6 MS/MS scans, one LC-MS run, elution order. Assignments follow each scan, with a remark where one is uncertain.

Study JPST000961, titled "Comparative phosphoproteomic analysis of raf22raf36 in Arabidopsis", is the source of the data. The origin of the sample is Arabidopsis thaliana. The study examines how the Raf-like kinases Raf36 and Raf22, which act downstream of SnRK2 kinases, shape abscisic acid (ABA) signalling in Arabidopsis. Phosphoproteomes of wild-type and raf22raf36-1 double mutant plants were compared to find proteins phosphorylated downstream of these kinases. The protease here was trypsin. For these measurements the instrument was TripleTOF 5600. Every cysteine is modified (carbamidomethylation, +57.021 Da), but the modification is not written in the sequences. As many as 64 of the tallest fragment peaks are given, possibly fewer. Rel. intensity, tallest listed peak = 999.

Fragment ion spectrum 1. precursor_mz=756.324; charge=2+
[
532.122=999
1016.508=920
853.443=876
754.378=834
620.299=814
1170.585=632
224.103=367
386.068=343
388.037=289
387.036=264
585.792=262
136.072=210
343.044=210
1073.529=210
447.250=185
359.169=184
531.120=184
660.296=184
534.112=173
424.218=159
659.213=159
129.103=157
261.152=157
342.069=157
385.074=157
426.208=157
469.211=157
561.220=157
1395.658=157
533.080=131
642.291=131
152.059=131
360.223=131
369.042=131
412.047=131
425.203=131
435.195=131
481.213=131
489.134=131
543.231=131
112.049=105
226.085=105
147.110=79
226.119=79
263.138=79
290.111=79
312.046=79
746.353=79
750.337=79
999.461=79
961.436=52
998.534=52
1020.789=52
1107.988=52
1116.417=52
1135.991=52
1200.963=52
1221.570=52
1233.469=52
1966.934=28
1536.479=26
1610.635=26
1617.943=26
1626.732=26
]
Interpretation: SSS[+79.9663]PGYVGSYSVNK
Confidence: 85%
Lower-ranked matches: S[+79.9663]SSPGYVGSYSVNK, 10%; SS[+79.9663]SPGYVGSYSVNK, 5%
The fragments leave the site open.
Mods: phosphorylation on S3; Observed mass: 1510.633 Da
Peak annotations for the leading candidate:
129.103  y1-H2O
261.152  y2
263.138  int(YV)
342.069  b3
360.223  y3
447.250  y4
561.220  b6-H3PO4
585.792  y11^2
620.299  y12-H3PO4^2
659.213  b6
660.296  b7-H3PO4
754.378  y7
853.443  y8
999.461  y9-NH3
1016.508  y9
1073.529  y10
1170.585  y11
1233.469  b12-H2O

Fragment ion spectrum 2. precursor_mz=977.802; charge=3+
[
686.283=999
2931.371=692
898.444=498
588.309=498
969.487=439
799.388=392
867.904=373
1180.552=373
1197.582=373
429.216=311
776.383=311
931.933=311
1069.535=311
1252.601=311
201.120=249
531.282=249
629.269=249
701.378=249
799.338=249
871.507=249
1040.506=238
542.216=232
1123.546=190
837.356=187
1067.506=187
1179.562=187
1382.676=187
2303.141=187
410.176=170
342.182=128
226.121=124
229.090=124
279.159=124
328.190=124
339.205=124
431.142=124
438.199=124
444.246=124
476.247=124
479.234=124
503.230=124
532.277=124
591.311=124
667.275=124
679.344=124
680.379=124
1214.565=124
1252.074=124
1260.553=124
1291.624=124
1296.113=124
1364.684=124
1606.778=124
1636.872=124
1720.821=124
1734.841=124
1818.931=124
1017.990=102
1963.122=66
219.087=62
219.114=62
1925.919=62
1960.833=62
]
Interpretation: NNLSPSASQGIGAPSPYSYAAVLGSSLS[+79.9663]R
Confidence: 50%
Lower-ranked matches: NNLSPSASQGIGAPSPYSYAAVLGSS[+79.9663]LSR, 20%; NNLSPSASQGIGAPSPYSYAAVLGS[+79.9663]SLSR, 15%
The fragments leave the site open.
Observed mass: 2930.384 Da
Peak annotations for the leading candidate:
226.121  int(GAP)
229.090  b2
339.205  int(IGAP)
342.182  b3
429.216  b4
531.282  y5-H3PO4
588.309  y6-H3PO4
629.269  y5
686.283  y6
867.904  y16^2
871.507  y9-H3PO4
898.444  y8
931.933  y18^2
969.487  y9
1040.506  y10
1069.535  b11
1179.562  b13-H2O
1180.552  b13-NH3
1197.582  b13
1252.074  y25^2
1734.841  y16
2303.141  b24

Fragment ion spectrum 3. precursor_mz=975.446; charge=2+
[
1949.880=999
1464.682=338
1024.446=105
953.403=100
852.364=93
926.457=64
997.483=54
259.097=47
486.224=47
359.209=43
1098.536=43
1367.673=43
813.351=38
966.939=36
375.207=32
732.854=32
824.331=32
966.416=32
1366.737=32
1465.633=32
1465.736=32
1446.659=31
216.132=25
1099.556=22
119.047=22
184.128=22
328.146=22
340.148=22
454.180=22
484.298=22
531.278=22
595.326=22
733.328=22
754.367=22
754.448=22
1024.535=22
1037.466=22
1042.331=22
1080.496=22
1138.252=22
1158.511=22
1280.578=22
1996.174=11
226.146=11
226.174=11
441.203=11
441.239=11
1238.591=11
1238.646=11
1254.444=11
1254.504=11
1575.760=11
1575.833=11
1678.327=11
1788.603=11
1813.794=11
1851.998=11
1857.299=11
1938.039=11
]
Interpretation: EEVQPETLATPTQS[+79.9663]PSR
Confidence: 85%
Lower-ranked matches: EEVQPETLATPT[+79.9663]QSPSR, 10%
The fragments leave the site open.
Mods: phosphorylation on S14; Observed mass: 1948.877 Da
Peak annotations for the leading candidate:
259.097  b2
340.148  b3-H2O
359.209  y3
441.239  int(PETL)
486.224  b4
732.854  y13^2
813.351  b7
852.364  y7
926.457  b8
953.403  y8
966.939  precursor-NH3^2
997.483  b9
1024.446  y9
1098.536  b10
1238.591  y11
1446.659  y13-H2O
1464.682  y13

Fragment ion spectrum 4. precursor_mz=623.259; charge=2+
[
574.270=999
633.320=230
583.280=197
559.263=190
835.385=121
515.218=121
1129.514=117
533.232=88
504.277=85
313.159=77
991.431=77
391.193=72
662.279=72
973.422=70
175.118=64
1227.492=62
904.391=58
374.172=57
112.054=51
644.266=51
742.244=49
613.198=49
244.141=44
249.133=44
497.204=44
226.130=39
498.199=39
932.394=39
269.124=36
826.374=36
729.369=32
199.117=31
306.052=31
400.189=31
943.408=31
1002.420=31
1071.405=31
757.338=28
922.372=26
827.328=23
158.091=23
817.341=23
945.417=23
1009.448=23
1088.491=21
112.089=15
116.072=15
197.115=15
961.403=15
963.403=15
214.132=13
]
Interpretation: RSS[+79.9663]SDEISER
Confidence: 90%
Mods: phosphorylation on S3; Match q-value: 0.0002; Observed mass: 1244.503 Da
Peak annotations:
158.091  y1-NH3
175.118  y1
226.130  b2-H2O
244.141  b2
313.159  b3-H3PO4
374.172  y3-NH3
391.193  y3
400.189  b4-H3PO4
504.277  y4
515.218  b5-H3PO4
574.270  precursor-H3PO4^2
613.198  b5
633.320  y5
644.266  b6-H3PO4
742.244  b6
757.338  b7-H3PO4
835.385  y7
904.391  y8-H3PO4
973.422  b9-H3PO4
991.431  y9-H3PO4
1071.405  b9

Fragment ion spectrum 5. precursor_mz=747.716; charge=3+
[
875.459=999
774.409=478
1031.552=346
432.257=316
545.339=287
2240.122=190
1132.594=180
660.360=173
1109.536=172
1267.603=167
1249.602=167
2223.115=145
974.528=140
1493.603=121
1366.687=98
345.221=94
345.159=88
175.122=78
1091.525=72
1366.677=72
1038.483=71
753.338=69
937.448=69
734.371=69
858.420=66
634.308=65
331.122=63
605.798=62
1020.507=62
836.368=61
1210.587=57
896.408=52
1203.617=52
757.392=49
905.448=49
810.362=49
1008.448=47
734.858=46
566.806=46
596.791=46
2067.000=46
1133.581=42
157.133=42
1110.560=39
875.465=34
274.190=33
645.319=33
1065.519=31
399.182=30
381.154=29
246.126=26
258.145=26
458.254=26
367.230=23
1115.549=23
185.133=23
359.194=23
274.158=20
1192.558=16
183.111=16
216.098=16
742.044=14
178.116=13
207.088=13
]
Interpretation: AICIVHNETATGVTNDISAVR
Confidence: 99%
Mods: only the fixed ones; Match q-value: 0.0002; Observed mass: 2240.126 Da
Peak annotations:
157.133  a2
175.122  y1
216.098  int(TN)
258.145  int(TGV)
274.190  y2
331.122  int(TND)
345.159  b3
345.221  y3
359.194  int(TGVT)
381.154  int(HNE)
432.257  y4
545.339  y5
566.806  y11^2
596.791  b11-H2O^2
605.798  b11^2
634.308  b12^2
660.360  y6
734.371  b14^2
742.044  precursor-NH3^3
757.392  y7-NH3
774.409  y7
858.420  y8-NH3
875.459  y8
905.448  b17^2
937.448  b8
974.528  y9
1020.507  b9-H2O
1031.552  y10
1091.525  b10-H2O
1109.536  b10
1115.549  y11-NH3
1132.594  y11
1192.558  b11-H2O
1203.617  y12
1210.587  b11
1249.602  b12-H2O
1267.603  b12
1366.677  b13
2067.000  b20

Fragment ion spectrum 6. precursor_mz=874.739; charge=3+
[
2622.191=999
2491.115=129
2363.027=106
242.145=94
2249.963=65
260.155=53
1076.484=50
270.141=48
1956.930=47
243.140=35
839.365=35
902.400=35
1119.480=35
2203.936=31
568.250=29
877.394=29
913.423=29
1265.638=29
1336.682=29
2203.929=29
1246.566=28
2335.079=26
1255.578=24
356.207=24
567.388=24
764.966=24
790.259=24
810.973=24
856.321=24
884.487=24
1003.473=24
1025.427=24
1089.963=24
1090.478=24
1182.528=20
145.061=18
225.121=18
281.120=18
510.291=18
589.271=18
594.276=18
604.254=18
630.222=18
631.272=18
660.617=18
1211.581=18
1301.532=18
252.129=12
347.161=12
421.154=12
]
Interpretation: LSS[+79.9663]PNSPGSNHQAGSSQHPDLALQL
Confidence: 40%
Lower-ranked matches: LSSPNS[+79.9663]PGSNHQAGSSQHPDLALQL, 35%; LS[+79.9663]SPNSPGSNHQAGSSQHPDLALQL, 10%
The fragments leave the site open.
Observed mass: 2621.195 Da
Peak annotations for the leading candidate:
270.141  b3-H3PO4
510.291  int(PDLAL)
1076.484  b22-H3PO4^2
1089.963  b21^2
1246.566  y24-NH3^2
1265.638  y12
1336.682  y13
1956.930  y19
2249.963  b22
2363.027  b23
2491.115  b24
2622.191  precursor